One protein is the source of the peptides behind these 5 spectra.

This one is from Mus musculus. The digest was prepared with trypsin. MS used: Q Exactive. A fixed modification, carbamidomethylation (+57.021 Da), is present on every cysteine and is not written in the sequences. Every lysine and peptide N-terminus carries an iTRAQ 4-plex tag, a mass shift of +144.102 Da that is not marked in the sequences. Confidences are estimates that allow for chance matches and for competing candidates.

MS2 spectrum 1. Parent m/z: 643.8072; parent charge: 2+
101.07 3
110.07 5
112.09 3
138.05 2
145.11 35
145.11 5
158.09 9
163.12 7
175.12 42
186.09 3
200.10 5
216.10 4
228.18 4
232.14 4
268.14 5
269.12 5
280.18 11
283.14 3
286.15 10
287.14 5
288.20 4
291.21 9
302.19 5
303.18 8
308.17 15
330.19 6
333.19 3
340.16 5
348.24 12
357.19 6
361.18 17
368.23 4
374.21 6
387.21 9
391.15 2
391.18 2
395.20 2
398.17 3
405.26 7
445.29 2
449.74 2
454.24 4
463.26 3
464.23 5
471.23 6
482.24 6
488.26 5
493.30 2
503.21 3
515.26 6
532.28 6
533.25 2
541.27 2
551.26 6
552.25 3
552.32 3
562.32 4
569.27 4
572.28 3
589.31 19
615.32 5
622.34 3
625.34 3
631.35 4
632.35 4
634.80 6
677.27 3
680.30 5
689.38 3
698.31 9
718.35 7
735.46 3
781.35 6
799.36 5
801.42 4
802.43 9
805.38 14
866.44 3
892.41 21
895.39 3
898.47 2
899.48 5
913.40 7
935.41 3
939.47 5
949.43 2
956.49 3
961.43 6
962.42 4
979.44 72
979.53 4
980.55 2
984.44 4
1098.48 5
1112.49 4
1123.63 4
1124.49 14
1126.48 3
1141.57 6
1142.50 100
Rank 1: YSSSETNAQR
Assignment confidence: 99%
Fragment ions: y(9)+ at 979.44 | y(1)+ at 175.12 | whole tag at 145.11 | y(8)+ at 892.41 | y(5)+ at 589.31 | b(1)+ at 308.17 | y(7)+ at 805.38 | a(1)+ at 280.18 | y(2)-NH3+ at 286.15 | y(1)-NH3+ at 158.09 | b(5)+ at 698.31 | y(2)+ at 303.18 | b(7)+ at 913.40 | y(6)+ at 718.35 | y(3)+ at 374.21 | y(4)-NH3+ at 471.23 | b(4)-H2O+ at 551.26 | b(3)+ at 482.24 | b(6)-H2O+ at 781.35 | y(3)-NH3+ at 357.19 | y(9)-H2O+ at 961.43 | precursor-H2O++ at 634.80 | int(AQ) at 200.10 | y(4)+ at 488.26 | int(TNA-H2O) at 269.12 | b(5)-H2O+ at 680.30 | int(TNA) at 287.14 | b(3)-H2O+ at 464.23 | b(6)+ at 799.36 | b(8)+ at 984.44 | y(9)-NH3+ at 962.42 | b(4)+ at 569.27 | int(TN) at 216.10 | a(3)+ at 454.24 | b(9)+ at 1112.49 | y(5)-NH3+ at 572.28 | Imm-R-NH3 at 112.09 | b(7)-H2O+ at 895.39 | Imm-Q at 101.07 | int(NA) at 186.09 | b(2)+ at 395.20 | int(SSSE) at 391.15 | a(4)+ at 541.27

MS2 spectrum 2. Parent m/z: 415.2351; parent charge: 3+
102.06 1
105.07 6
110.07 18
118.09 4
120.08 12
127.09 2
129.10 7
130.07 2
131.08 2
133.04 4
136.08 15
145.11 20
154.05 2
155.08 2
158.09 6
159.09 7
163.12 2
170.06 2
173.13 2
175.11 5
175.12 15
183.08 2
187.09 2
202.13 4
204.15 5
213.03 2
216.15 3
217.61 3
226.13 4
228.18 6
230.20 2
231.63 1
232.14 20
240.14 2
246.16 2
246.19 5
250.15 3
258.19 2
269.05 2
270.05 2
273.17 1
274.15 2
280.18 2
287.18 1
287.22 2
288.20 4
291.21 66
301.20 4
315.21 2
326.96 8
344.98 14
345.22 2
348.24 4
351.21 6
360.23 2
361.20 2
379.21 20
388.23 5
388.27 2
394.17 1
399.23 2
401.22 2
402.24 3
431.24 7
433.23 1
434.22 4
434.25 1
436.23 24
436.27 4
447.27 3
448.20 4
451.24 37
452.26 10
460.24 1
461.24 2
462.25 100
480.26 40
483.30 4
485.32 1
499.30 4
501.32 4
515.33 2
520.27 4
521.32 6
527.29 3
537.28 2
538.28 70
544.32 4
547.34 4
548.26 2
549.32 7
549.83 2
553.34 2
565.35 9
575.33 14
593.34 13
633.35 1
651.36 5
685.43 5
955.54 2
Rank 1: SFTLISCK
Assignment confidence: 99%
Fragment ions: b(3)-H2O+ at 462.25 | y(3)+ at 538.28 | y(1)+ at 291.21 | b(3)+ at 480.26 | y(2)+ at 451.24 | b(1)+ at 232.14 | b(2)+ at 379.21 | whole tag at 145.11 | b(4)-H2O+ at 575.33 | b(4)+ at 593.34 | Imm-F at 120.08 | a(3)+ at 452.26 | a(4)+ at 565.35 | a(2)+ at 351.21 | y(4)+ at 651.36 | a(1)+ at 204.15 | y(2)-NH3+ at 434.22 | Imm-C(cam) at 133.04 | y(2)++ at 226.13 | y(3)-H2O+ at 520.27 | y(2)-NH3++ at 217.61 | b(2)-H2O+ at 361.20 | y(2)-H2O+ at 433.23 | y(4)-H2O+ at 633.35

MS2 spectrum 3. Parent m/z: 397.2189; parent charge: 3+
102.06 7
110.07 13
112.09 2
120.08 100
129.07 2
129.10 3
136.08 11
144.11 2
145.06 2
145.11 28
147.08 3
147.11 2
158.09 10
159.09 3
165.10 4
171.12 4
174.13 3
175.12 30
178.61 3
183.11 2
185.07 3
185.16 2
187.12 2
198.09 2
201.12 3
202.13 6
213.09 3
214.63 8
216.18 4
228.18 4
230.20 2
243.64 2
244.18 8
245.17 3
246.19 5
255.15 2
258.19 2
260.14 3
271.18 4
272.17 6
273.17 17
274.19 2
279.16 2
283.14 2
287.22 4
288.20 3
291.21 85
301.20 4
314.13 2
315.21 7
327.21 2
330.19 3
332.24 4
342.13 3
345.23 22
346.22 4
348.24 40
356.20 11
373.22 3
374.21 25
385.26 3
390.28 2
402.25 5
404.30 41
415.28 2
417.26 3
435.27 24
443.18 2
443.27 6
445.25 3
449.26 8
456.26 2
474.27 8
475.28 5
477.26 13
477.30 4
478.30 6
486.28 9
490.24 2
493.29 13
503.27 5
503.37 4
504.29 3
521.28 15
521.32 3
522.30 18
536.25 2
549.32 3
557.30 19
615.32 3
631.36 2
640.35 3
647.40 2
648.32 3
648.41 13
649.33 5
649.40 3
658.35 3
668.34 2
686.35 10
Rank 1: QTFFSSGK
Assignment confidence: 99%
Fragment ions: Imm-F at 120.08 | y(1)+ at 291.21 | y(2)+ at 348.24 | whole tag at 145.11 | b(2)+ at 374.21 | y(3)+ at 435.27 | y(4)+ at 522.30 | b(1)+ at 273.17 | b(3)+ at 521.28 | a(3)+ at 493.29 | b(2)-H2O+ at 356.20 | b(3)-H2O+ at 503.27 | a(2)+ at 346.22 | a(1)+ at 245.17 | a(4)+ at 640.35 | y(3)-H2O+ at 417.26 | y(4)-H2O+ at 504.29 | int(SG) at 145.06 | b(4)+ at 668.34 | y(1)-NH3+ at 274.19

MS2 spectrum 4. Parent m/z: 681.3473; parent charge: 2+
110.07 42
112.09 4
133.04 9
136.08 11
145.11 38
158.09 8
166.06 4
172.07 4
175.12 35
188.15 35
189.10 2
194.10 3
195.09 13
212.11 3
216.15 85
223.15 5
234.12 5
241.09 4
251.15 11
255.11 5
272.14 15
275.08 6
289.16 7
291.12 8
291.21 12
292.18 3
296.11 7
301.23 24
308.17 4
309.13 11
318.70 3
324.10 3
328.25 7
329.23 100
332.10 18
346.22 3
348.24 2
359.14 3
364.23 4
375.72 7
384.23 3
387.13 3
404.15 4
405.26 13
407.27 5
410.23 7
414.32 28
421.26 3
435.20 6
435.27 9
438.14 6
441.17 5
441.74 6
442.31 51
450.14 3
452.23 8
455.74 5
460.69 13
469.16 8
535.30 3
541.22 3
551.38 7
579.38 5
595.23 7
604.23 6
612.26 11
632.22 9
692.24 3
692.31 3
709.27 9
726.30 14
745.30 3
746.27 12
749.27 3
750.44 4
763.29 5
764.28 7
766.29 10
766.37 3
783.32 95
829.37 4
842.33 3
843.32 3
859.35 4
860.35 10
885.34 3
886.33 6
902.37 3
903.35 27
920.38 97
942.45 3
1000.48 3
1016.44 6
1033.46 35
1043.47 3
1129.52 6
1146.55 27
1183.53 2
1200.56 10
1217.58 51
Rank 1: ALLHGNCYNR
Assignment confidence: 99%
Fragment ions: b(2)+ at 329.23 | y(7)+ at 920.38 | y(6)+ at 783.32 | b(1)+ at 216.15 | b(3)+ at 442.31 | Imm-H at 110.07 | whole tag at 145.11 | y(1)+ at 175.12 | y(8)+ at 1033.46 | a(1)+ at 188.15 | a(3)+ at 414.32 | y(7)-NH3+ at 903.35 | y(9)+ at 1146.55 | a(2)+ at 301.23 | int(GNC) at 332.10 | y(2)-NH3+ at 272.14 | y(5)+ at 726.30 | y(7)++ at 460.69 | int(HG) at 195.09 | Imm-Y at 136.08 | y(4)+ at 612.26 | int(HGN) at 309.13 | int(LH) at 251.15 | y(6)-NH3+ at 766.29 | y(5)-NH3+ at 709.27 | Imm-C(cam) at 133.04 | y(3)+ at 452.23 | y(1)-NH3+ at 158.09 | int(HGNC) at 469.16 | a(4)+ at 551.38 | int(CY-CO) at 296.11 | y(4)-NH3+ at 595.23 | y(2)+ at 289.16 | b(6)++ at 375.72 | int(NCY) at 438.14 | y(9)-NH3+ at 1129.52 | y(8)-NH3+ at 1016.44 | int(NC) at 275.08 | y(3)-NH3+ at 435.20 | int(LH-CO) at 223.15 | b(7)++ at 455.74 | b(4)+ at 579.38 | int(LLH) at 364.23 | Imm-R-NH3 at 112.09 | int(LHG) at 308.17 | int(GN) at 172.07 | b(6)+ at 750.44 | b(5)++ at 318.70 | int(CY) at 324.10 | int(LLHG) at 421.26

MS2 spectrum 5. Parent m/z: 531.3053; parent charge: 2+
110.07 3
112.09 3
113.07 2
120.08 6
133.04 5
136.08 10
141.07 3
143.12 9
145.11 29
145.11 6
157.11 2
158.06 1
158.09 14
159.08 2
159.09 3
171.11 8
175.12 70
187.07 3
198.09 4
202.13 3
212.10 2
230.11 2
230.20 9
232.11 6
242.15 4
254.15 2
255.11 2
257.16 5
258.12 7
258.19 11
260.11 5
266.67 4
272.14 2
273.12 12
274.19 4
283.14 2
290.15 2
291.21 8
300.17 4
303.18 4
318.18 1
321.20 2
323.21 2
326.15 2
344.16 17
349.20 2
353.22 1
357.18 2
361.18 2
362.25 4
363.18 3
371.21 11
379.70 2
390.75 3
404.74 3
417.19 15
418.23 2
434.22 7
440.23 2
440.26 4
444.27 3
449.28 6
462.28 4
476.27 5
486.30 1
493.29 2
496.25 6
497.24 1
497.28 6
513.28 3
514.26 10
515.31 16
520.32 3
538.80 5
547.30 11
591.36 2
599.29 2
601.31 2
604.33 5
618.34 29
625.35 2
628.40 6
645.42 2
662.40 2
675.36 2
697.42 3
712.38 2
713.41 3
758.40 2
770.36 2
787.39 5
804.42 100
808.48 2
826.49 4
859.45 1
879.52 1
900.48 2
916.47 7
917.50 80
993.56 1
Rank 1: IWAICVR
Assignment confidence: 99%
Fragment ions: y(6)+ at 804.42 | y(1)+ at 175.12 | y(5)+ at 618.34 | whole tag at 145.11 | b(3)+ at 515.31 | y(3)-NH3+ at 417.19 | y(1)-NH3+ at 158.09 | b(1)+ at 258.19 | y(4)+ at 547.30 | int(WAI) at 371.21 | a(1)+ at 230.20 | int(WA) at 258.12 | y(3)+ at 434.22 | int(CV-CO) at 232.11 | b(4)+ at 628.40 | y(2)-NH3+ at 257.16 | int(CV) at 260.11 | y(6)-NH3+ at 787.39 | Imm-C(cam) at 133.04 | y(2)+ at 274.19 | b(2)+ at 444.27 | Imm-R-NH3 at 112.09 | Imm-W at 159.09 | y(1)-H2O+ at 157.11 | y(5)-NH3+ at 601.31

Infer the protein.
Carnitine O-palmitoyltransferase 1, muscle isoform (Cpt1b, Q924X2).

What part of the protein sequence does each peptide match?
IWAICVR (151-157), QTFFSSGK (397-404), ALLHGNCYNR (442-451), SFTLISCK (456-463), YSSSETNAQR (740-749).

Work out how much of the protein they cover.
43 of 772 residues covered (6%).